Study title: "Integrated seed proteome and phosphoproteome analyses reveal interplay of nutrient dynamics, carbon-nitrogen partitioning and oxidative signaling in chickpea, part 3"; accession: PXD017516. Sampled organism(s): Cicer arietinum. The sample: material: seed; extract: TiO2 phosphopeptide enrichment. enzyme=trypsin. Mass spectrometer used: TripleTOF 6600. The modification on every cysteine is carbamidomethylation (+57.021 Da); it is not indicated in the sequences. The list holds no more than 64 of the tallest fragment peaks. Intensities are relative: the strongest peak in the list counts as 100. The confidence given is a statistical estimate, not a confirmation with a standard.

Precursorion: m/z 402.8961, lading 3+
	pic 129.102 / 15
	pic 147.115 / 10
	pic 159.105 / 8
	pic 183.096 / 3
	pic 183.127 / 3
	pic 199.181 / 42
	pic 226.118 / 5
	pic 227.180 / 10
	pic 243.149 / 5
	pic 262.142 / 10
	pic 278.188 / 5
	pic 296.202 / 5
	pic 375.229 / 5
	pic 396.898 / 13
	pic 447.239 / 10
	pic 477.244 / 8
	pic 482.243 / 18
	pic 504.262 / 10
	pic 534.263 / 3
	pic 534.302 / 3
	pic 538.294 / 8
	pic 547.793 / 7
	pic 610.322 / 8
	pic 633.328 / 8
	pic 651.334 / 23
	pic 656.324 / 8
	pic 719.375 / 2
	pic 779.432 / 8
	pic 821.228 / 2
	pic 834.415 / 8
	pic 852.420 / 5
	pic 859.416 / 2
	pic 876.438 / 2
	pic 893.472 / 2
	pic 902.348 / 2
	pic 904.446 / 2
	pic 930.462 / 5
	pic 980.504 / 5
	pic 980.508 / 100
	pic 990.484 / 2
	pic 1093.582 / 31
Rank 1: LLSNKFELDK
Posterior probability: 0.99
Modified residues: none | Molecular formula: C55H91N13O17 | Backbone bonds with an ion: 9 of 9
Assignments:
m/z 129.102: y1-H2O
m/z 147.115: y1
m/z 199.181: a2
m/z 227.180: b2
m/z 262.142: y2
m/z 296.202: b3-H2O
m/z 375.229: y3
m/z 396.898: prec-H2O 3+
m/z 447.239: y7 2+
m/z 477.244: internal SNKF
m/z 482.243: y8-NH3 2+
m/z 504.262: y4
m/z 538.294: y9-H2O 2+
m/z 633.328: y5-H2O
m/z 651.334: y5
m/z 779.432: y6
m/z 876.438: y7-NH3
m/z 893.472: y7
m/z 980.504: y8
m/z 1093.582: y9